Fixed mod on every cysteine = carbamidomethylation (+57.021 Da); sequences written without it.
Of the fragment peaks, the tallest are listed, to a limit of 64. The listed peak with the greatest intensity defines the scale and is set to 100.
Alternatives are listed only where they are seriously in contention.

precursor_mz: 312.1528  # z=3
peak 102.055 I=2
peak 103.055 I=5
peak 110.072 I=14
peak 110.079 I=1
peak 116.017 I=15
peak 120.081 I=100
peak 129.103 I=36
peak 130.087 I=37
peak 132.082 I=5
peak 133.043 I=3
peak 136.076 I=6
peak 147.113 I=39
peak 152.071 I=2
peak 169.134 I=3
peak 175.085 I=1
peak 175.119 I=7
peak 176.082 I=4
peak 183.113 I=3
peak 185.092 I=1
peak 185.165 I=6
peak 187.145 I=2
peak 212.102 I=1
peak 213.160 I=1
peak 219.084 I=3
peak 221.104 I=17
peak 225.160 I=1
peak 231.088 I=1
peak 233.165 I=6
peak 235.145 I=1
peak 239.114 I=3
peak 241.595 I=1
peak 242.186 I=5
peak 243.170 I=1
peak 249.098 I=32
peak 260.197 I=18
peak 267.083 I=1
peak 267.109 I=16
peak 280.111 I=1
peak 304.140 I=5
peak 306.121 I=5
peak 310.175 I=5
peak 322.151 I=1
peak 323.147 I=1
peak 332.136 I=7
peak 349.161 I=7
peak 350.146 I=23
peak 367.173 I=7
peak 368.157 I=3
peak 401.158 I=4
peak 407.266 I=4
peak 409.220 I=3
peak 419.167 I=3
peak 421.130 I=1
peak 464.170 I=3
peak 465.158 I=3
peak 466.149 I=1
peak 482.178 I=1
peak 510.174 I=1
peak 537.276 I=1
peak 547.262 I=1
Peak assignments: [(147.113, "y1 +K"), (260.197, "y2 +L"), (407.266, "y3 +F"), (267.109, "b2 +EH"), (368.157, "b3 +T"), (129.103, "y1-H2O"), (130.087, "y1-NH3"), (242.186, "y2-H2O"), (243.170, "y2-NH3"), (249.098, "b2-H2O"), (350.146, "b3-H2O"), (510.174, "b4-H2O"), (102.055, "a1"), (239.114, "a2"), (110.072, "Imm-H"), (120.081, "Imm-F"), (133.043, "Imm-C(cam)")]
Rank 1: EHTCFLK
Confidence: 95%
Theoretical neutral mass: 933.4378 Da
Precursor mass error: -1.4 ppm
Protein match: NADH:ubiquinone reductase (non-electrogenic) (nde-2, Q7S2Y9)
Protein positions: 238-244
Species: Neurospora crassa
Neutral mass: 933.437 Da

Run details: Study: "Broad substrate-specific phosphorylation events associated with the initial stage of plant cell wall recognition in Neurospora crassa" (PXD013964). The biological material was derived from Neurospora crassa. Experimental condition: strain: FGSC 2489; genotype: wild type; medium: Vogel's salts, pre-grown on 2% sucrose; treatment: D-galacturonic acid + L-rhamnose; dose: 1 mM each; time: 2 minute. Digested with trypsin. Which instrument? Q Exactive.